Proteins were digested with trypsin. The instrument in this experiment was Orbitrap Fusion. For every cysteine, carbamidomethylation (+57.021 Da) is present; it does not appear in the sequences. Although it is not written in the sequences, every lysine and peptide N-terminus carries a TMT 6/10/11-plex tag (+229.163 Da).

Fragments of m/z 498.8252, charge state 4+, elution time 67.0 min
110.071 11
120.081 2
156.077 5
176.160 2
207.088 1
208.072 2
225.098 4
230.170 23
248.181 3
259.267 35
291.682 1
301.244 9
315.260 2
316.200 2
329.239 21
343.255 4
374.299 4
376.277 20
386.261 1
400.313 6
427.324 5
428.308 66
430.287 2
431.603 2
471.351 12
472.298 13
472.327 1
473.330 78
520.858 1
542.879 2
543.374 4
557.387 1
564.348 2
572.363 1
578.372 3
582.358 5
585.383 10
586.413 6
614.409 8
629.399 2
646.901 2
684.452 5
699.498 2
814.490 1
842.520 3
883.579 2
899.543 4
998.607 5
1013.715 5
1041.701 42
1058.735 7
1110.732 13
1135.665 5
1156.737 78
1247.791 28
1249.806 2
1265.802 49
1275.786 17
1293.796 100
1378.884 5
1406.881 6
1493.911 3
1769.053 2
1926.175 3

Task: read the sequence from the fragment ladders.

The neutral mass calculated from the precursor m/z 498.8252 and charge 4+ is 1991.272 Da.

y series, read from the C-terminus, starting from water plus a proton (19.018):
y1 376.277: +357.259 = K(+229.16)
y2 473.330: +97.053 = P
y3 586.413: +113.083 = L/I
y4 699.498: +113.085 = L/I
Whole peptide (MH+) minus the last y ion: 1292.78 = a gap, not read here

b ions read from the N-terminal end; the starting point is a proton (1.007):
b1 343.255: +342.248 = L/I with the terminal +229.16
b2 472.298: +129.043 = E
b3 585.383: +113.085 = L/I
b4 684.452: +99.069 = V
b5 1041.701: +357.249 = K(+229.16)
b6 1156.737: +115.036 = D
b7 1293.796: +137.059 = H
b8 1406.881: +113.085 = L/I
Beyond the last b ion, up to the whole peptide (MH+, less water): 567.39 = a gap, not read here

The match is the peptide LEIVKDHLLPK. Its calculated mass is 1991.275 Da. The ladders do not distinguish L from I.

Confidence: almost certain, 99%
Ion assignments:
- 110.071: imm H
- 230.170: tag ion
- 315.260: a1
- 343.255: b1
- 376.277: y1
- 472.298: b2
- 473.330: y2
- 557.387: a3
- 572.363: internal-VKD
- 585.383: b3
- 586.413: y3
- 684.452: b4
- 699.498: y4
- 1013.715: a5
- 1041.701: b5
- 1156.737: b6
- 1265.802: a7
- 1275.786: b7-H2O
- 1293.796: b7
- 1378.884: a8
- 1406.881: b8